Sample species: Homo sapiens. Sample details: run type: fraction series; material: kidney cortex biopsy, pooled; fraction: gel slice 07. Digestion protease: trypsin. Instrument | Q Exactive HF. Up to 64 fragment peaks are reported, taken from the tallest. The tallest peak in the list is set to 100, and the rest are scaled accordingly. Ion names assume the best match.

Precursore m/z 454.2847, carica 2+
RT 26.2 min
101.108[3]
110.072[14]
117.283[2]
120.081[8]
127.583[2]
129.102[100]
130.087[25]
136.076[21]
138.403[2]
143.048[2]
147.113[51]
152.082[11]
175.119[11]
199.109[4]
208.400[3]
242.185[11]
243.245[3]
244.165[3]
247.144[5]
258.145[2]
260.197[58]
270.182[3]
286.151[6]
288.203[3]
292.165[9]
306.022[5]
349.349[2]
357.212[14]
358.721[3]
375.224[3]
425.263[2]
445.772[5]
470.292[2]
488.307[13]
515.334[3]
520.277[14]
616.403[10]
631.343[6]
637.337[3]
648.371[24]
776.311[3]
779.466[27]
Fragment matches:
101.108 a1
129.102 y1-H2O
130.087 y1-NH3
136.076 Imm-Y
147.113 y1
242.185 y2-H2O
260.197 y2
292.165 b2
357.212 y3-H2O
375.224 y3
445.772 p-NH3++
488.307 y4
515.334 b4-H2O
520.277 int YKLD
616.403 y5
631.343 b5-NH3
648.371 b5
779.466 y6
Peptide: KYKLDIK
Estimated confidence: 99%
Mods: none | Chemical formula: C43H74N10O11 | Matched intensity: 79% | Backbone bonds with an ion: 6 of 6 | Taxon: Homo sapiens | Measured neutral mass: 906.555 Da